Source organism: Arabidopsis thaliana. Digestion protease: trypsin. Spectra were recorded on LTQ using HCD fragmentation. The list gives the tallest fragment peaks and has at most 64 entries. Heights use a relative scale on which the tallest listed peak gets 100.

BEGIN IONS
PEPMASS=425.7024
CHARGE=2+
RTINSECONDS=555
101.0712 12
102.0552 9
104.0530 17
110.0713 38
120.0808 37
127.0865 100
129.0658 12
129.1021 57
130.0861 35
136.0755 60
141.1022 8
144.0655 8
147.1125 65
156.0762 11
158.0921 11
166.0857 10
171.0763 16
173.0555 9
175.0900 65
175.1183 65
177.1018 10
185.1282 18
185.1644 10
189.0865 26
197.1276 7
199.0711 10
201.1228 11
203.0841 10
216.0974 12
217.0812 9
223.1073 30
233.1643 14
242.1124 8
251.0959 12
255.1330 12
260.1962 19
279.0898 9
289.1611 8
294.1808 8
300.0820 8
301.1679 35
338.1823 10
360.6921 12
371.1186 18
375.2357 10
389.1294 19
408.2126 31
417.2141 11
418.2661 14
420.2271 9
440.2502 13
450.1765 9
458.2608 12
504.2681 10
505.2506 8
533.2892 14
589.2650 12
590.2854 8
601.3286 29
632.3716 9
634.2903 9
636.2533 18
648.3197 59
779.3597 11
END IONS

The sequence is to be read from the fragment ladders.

The neutral mass is 849.390 Da for the 2+ precursor at m/z 425.7024.

y series, C-terminal end first, starting from the mass of water plus a proton (19.018):
y1 147.1125: +128.0947 = K
y2 260.1962: +113.0837 = L/I
y4 418.2661: +158.0699 = possibly A + S, or G + T
y5 533.2892: +115.0231 = D
y6 648.3197: +115.0305 = D
y7 779.3597: +131.0400 = M
End of the y ladder to MH+: 71.04 = A

These singly charged ions give only part of the sequence: AMDD[158.0699 Da]LK. Read L as L or I.

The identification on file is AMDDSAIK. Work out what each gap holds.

- SA: calculated 158.069, observed 158.0699
The whole peptide comes to 849.390 Da, against 849.390 measured.

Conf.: high
Fragment matches: 104.0530 (immonium M), 129.1021 (y1-18), 130.0861 (y1-17), 147.1125 (y1), 175.0900 (a2), 201.1228 (y4-17^2), 203.0841 (b2), 260.1962 (y2), 389.1294 (DDSA internal), 418.2661 (y4), 533.2892 (y5), 648.3197 (y6), 779.3597 (y7)